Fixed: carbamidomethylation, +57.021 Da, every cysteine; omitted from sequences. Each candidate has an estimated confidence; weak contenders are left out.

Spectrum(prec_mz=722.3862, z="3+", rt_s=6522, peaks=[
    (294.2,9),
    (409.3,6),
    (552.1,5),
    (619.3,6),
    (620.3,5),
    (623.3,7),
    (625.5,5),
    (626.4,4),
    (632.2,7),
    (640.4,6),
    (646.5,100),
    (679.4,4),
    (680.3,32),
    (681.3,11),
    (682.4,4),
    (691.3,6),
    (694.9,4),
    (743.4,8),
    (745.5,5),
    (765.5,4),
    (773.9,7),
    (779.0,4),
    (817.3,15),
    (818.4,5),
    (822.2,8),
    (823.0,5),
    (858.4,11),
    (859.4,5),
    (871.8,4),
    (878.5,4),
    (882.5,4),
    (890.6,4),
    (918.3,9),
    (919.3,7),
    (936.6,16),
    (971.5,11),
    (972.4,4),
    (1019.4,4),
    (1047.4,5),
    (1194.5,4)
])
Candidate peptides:
- LDLR[Label:13C(6)]DPAALFETHGAEEIR[Label:13C(6)] (99%)
Mass error: +2.4 ppm
Bonds covered: 11 of 18
Source protein: Conserved oligomeric Golgi complex subunit 1 (COG1, Q8WTW3)
Taxon: Homo sapiens
Neutral mass: 2164.137 Da
Order not fixed by the main ion series: L1-D2, L3-D5, P6-A8, I18-R19
Fragment assignments: 294.2 is y2 | 552.1 is y4 | 623.3 is y5 | 680.3 is y6 | 817.3 is y7 | 409.3 is y7^2 | 918.3 is y8 | 1047.4 is y9 | 1194.5 is y10 | 773.9 is y14^2 | 646.5 is y17^3 | 619.3 is b5 | 858.4 is b8 | 971.5 is b9 | 743.4 is b13^2 | 936.6 is b17^2 | 822.2 is y15-H2O^2 | 681.3 is y6 iso1 | 818.4 is y7 iso1 | 859.4 is b8 iso1 | 919.3 is y8 iso1 | 972.4 is b9 iso1

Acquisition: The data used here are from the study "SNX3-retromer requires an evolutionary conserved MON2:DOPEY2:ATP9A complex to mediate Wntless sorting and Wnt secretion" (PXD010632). This sample is of Homo sapiens origin. Recorded for this sample: strain: RPE-1; material: cell lysate; extract: GFP nanotrap immunoprecipitation; silac channels: GFP (light), GFP-SNX3 (medium), GFP-SNX12 (heavy). The proteins underwent trypsin digestion. How were the spectra acquired? On LTQ Orbitrap Velos, using CID. Fragment m/z values are accurate only to about 0.5.